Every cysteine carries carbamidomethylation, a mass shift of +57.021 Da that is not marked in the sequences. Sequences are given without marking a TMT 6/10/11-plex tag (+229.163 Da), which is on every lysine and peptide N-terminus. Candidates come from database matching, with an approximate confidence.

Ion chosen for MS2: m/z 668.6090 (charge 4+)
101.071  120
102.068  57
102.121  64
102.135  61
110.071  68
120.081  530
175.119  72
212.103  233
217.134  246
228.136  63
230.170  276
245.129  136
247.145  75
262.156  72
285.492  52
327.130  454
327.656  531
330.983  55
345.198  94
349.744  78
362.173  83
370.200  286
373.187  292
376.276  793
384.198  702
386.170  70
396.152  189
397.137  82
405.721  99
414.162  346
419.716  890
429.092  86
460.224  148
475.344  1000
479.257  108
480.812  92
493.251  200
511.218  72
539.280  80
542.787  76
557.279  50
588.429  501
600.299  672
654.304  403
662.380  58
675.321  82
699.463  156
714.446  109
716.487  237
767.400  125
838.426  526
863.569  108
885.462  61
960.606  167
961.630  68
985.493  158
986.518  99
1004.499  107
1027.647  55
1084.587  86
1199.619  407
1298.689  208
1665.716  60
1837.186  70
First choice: DHGDLAFVDVPNDSPFQIVK (very high, 99%)
Modified residues: only the fixed ones | Theoretical neutral mass: 2670.4059 Da | Precursor mass error: +0.4 ppm | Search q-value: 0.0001 | Protein match: Arginase-1 (Arg1, P07824) | Location: 49-68 | Taxon: Rattus norvegicus | Measured neutral mass: 2670.407 Da | Order not shown by the fragments: H2-G3, V10-S14, P15-F16
Fragment annotation:
101.071  120 immonium Q
102.068  57 n/a
102.121  64 n/a
102.135  61 n/a
110.071  68 immonium H
120.081  530 immonium F
175.119  72 n/a
212.103  233 internal-PN
217.134  246 internal-PF-CO
228.136  63 n/a
230.170  276 intact tag
245.129  136 internal-PF
247.145  75 internal-FV
262.156  72 n/a
285.492  52 n/a
327.130  454 internal-PND
327.656  531 b4^2
330.983  55 n/a
345.198  94 b1
349.744  78 n/a
362.173  83 internal-FVD
370.200  286 n/a
373.187  292 internal-PFQ
376.276  793 y1
384.198  702 b5^2
386.170  70 n/a
396.152  189 n/a
397.137  82 n/a
405.721  99 n/a
414.162  346 internal-PNDS
419.716  890 b6^2
429.092  86 n/a
460.224  148 n/a
475.344  1000 y2
479.257  108 n/a
480.812  92 y6^2
493.251  200 b7^2
511.218  72 internal-PNDSP
539.280  80 b3
542.787  76 b8^2
557.279  50 n/a
588.429  501 y3
600.299  672 b9^2
654.304  403 b4
662.380  58 n/a
675.321  82 n/a
699.463  156 y4-NH3
714.446  109 n/a
716.487  237 y4
767.400  125 n/a
838.426  526 b6
863.569  108 n/a
885.462  61 n/a
960.606  167 y6
961.630  68 n/a
985.493  158 b7
986.518  99 n/a
1004.499  107 n/a
1027.647  55 n/a
1084.587  86 n/a
1199.619  407 n/a
1298.689  208 n/a
1665.716  60 n/a
1837.186  70 n/a

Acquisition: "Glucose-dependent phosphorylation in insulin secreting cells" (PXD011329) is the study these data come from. Species: Rattus norvegicus. Sample details: strain: INS-1E; material: cell lysate; medium: Krebs-Ringer bicarbonate HEPES buffer; multiplexed conditions: high glucose 16.7 mM and low glucose 2.5 mM at 5, 30 and 60 min. Protease for the digest: trypsin. Acquired on LTQ Orbitrap Elite.